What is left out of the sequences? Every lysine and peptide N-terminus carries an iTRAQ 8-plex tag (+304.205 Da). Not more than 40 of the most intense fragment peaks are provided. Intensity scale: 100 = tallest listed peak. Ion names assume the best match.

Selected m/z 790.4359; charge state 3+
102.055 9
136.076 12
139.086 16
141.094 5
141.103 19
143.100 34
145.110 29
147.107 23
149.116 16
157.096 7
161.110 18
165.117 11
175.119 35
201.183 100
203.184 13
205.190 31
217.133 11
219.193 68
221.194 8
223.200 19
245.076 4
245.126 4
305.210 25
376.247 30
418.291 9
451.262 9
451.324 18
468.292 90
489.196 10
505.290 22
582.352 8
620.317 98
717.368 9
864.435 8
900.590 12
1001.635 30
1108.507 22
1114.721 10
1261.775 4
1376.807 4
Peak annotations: 175.119 (y1 +R), 468.292 (y4 +PPV), 900.590 (y5 +K), 1001.635 (y6 +T), 1114.721 (y7 +I), 1261.775 (y8 +F), 1376.807 (y9 +D), 376.247 (b1 +A), 505.290 (b2 +E), 620.317 (b3 +D), 717.368 (b4 +P), 864.435 (b5 +F), 1108.507 (b7 +ED), 451.262 (y4-NH3), 217.133 (PF-CO internal), 245.076 (ED internal), 245.126 (PF internal), 489.196 (EDPF internal), 102.055 (Imm-E), 305.210 (cleaved tag)
Top hit: AEDPFEDFITKPPVR (99%)
PTMs: only the fixed ones | Matched intensity: 49% | Bonds covered: 12 of 14 | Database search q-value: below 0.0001 | Observed mass: 2368.286 Da | Order taken from the database: P12-V14

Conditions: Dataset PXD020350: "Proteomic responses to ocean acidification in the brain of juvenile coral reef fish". The sample was prepared from Acanthochromis polyacanthus. The peptides result from digestion with trypsin. The experiment used Q Exactive HF as its mass spectrometer.